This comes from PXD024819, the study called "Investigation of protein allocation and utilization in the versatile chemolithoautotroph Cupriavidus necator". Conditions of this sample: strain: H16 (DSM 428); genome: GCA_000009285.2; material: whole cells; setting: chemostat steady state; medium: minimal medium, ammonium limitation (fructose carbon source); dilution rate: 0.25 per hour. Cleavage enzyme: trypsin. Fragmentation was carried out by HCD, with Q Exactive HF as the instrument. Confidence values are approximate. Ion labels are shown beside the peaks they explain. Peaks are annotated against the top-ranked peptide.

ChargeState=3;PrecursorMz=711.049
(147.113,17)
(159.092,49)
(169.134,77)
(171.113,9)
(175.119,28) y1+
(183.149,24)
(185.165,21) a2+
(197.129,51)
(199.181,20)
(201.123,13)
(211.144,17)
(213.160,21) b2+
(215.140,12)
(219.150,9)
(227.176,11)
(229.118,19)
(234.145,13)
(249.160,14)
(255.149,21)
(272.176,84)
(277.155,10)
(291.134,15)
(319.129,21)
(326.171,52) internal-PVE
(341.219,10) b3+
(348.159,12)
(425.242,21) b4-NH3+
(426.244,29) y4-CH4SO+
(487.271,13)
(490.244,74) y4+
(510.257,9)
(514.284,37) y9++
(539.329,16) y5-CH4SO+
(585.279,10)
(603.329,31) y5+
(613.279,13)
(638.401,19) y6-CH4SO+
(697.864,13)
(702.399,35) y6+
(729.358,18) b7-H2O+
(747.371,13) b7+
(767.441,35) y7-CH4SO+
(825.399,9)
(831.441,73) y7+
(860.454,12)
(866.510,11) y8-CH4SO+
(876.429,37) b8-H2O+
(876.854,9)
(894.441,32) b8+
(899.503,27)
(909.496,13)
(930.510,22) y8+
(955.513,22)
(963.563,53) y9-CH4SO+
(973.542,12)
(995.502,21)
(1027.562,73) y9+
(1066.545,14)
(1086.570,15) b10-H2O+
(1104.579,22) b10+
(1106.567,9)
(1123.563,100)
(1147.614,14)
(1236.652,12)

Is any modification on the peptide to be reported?
Yes, as follows: oxidation on M5 and oxidation on M17.

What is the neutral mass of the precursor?
The expression (m/z − 1.00728) × 3 evaluates to 2130.125 Da.

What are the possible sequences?
LVQTM(+15.99)GTFPLPVEVIPM(+15.99)AR (very high)

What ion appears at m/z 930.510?
mz=930.510; ion=y8+; description=the last 8 residues (VEVIPMAR), charge 1+

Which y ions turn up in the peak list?
y1, y4, y5, y6, y7, y8 and y9.